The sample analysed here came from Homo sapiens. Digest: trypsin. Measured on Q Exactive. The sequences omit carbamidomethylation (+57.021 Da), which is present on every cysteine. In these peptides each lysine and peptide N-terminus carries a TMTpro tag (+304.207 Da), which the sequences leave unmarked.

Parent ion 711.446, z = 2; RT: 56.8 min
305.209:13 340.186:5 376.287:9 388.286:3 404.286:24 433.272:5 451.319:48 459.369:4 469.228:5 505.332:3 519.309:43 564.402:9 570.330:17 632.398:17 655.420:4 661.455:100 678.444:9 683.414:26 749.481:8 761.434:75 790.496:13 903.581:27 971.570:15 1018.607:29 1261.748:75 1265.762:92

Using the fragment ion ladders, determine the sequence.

A precursor at m/z 711.446 with charge 2+ means a neutral mass of 1420.877 Da.

With water plus a proton (19.018) as the starting point, the y ladder from the C-terminus reads:
y1 451.319: +432.301 = K(+304.21)
y2 564.402: +113.083 = L/I
y3 661.455: +97.053 = P
y4 790.496: +129.041 = E
y5 903.581: +113.085 = L/I
y6 1018.607: +115.026 = D
Beyond the last y ion, up to the whole peptide (MH+): 403.28 = V with the terminal +304.21

Here is the b series, read from the N-terminus and starting from a proton (1.007):
b1 404.286: +403.279 = V with the terminal +304.21
b2 519.309: +115.023 = D
b3 632.398: +113.089 = L/I
b4 761.434: +129.036 = E
b6 971.570: +210.136 = a gap (could be L/I + P, in either order)
What remains between the final b ion and the whole peptide (MH+, less water)? 432.30 = K(+304.21)

So the match is VDLEPLK, and its mass works out to 1420.879 Da. The masses do not tell L from I, so that choice is not read from the ladders.

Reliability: 99%
Annotated peaks: 451.319 is y1; 564.402 is y2; 661.455 is y3; 790.496 is y4; 903.581 is y5; 1018.607 is y6; 404.286 is b1; 519.309 is b2; 632.398 is b3; 761.434 is b4; 971.570 is b6; 376.287 is a1; 340.186 is internal LEP